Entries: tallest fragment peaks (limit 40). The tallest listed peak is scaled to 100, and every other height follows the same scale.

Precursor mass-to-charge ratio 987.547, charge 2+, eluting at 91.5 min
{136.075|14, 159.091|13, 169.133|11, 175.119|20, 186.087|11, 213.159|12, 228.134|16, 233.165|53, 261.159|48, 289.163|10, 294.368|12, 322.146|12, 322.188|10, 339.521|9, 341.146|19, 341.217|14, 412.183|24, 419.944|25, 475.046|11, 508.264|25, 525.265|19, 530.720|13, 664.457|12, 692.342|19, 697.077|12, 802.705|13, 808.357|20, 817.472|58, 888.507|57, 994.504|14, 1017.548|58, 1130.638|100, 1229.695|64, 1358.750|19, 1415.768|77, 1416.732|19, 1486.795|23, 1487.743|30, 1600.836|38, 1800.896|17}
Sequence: FIINAGEVLEAPVIWFR, 99%
PTMs: none
Monoisotopic mass: 1973.0775 Da
Intensity explained: 68%
Bonds covered: 13 of 16
From protein: NADH dehydrogenase [ubiquinone] 1 beta subcomplex subunit 10 (LOC108253180, A0A3Q0J698)
Protein positions: 17-33
Peak identities:
{136.075|14 <?>, 159.091|13 <immonium W>, 169.133|11 <?>, 175.119|20 <y1>, 186.087|11 <int NA>, 213.159|12 <int VL>, 228.134|16 <int IN>, 233.165|53 <a2>, 261.159|48 <b2>, 289.163|10 <?>, 294.368|12 <?>, 322.146|12 <?>, 322.188|10 <y2>, 339.521|9 <?>, 341.146|19 <?>, 341.217|14 <int IIN>, 412.183|24 <?>, 419.944|25 <?>, 475.046|11 <?>, 508.264|25 <y3>, 525.265|19 <?>, 530.720|13 <?>, 664.457|12 <?>, 692.342|19 <?>, 697.077|12 <?>, 802.705|13 <?>, 808.357|20 <?>, 817.472|58 <y6>, 888.507|57 <y7>, 994.504|14 <?>, 1017.548|58 <y8>, 1130.638|100 <y9>, 1229.695|64 <y10>, 1358.750|19 <y11>, 1415.768|77 <y12>, 1416.732|19 <?>, 1486.795|23 <y13>, 1487.743|30 <?>, 1600.836|38 <y14>, 1800.896|17 <?>}

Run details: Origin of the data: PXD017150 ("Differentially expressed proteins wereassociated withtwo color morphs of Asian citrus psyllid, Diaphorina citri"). The sample is from Diaphorina citri. Digested with trypsin. Instrument = Q Exactive.